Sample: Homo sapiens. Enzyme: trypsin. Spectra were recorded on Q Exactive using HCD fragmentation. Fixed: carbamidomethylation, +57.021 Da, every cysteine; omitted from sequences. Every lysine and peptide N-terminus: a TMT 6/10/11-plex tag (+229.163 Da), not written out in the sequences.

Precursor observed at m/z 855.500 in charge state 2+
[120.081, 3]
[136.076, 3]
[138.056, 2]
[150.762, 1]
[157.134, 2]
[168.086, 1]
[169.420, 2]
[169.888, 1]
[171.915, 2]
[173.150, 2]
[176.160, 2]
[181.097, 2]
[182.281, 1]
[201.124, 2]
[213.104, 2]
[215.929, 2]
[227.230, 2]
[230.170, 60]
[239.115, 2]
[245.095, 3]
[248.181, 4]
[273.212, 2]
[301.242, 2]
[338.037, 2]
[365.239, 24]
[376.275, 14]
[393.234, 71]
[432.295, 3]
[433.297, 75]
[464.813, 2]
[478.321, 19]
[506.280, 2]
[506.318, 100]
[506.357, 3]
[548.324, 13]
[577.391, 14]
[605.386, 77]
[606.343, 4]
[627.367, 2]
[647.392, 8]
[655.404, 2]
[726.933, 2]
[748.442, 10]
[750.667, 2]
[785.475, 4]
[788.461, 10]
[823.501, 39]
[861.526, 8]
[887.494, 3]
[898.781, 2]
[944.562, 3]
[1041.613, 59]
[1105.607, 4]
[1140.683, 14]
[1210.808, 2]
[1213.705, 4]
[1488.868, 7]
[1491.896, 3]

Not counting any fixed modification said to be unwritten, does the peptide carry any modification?
Yes, report oxidation on M5.

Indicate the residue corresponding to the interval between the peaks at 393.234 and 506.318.
Peak-to-peak difference 113.084; matches leucine or isoleucine (L/I), residue mass 113.084.

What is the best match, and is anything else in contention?
* YIVPM(ox)LTVDGK [secure]

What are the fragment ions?
- Imm-Y, 136.08
- internal TV, 201.12
- tag ion, 230.17
- internal PM(ox), 245.10
- a1+, 365.24
- y1+, 376.28
- b1+, 393.23
- y2+, 433.30
- a2+, 478.32
- b2+, 506.32
- y3+, 548.32
- a3+, 577.39
- b3+, 605.39
- y4+, 647.39
- y5+, 748.44
- b5-CH4SO+, 785.48
- prec-CH4SO++, 823.50
- y6+, 861.53
- y7-CH4SO+, 944.56
- y8-CH4SO+, 1041.61
- y8+, 1105.61
- y9-CH4SO+, 1140.68
- b9-CH4SO+, 1213.71

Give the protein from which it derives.
Aldo-keto reductase family 1 member A1 (AKR1A1, P14550), residues 298 to 308.